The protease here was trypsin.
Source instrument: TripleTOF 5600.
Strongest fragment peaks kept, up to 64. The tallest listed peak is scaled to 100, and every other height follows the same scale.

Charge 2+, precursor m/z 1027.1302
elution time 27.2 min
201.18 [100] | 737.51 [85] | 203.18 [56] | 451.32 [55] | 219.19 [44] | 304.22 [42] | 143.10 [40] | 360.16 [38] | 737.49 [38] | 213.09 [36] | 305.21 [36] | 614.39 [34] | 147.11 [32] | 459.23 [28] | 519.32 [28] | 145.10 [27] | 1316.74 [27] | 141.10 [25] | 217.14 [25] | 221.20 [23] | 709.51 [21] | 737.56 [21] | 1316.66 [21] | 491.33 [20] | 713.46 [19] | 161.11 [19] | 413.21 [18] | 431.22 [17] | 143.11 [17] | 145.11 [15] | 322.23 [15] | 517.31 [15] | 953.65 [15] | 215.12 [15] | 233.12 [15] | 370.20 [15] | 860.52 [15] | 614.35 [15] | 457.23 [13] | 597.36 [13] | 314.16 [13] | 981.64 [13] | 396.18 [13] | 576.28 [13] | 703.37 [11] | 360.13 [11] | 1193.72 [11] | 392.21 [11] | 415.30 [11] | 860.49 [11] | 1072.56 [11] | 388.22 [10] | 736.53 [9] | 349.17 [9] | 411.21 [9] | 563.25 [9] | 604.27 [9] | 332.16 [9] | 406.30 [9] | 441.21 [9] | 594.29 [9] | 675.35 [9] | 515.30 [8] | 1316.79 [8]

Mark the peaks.
451.32 (y1+) | 597.36 (b5++) | 614.39 (y2+) | 713.46 (y3+) | 737.51 (b1+) | 860.52 (y4+) | 953.65 (a3+) | 981.64 (b3+) | 1193.72 (b5+) | 1316.74 (y8+)

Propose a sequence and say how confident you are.
- [iTRAQ8plex]-K[iTRAQ8plex]PFPDFVYK[iTRAQ8plex] (prob. 99%)

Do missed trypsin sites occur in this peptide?
No.

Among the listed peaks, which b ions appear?
b1, b3 and b5.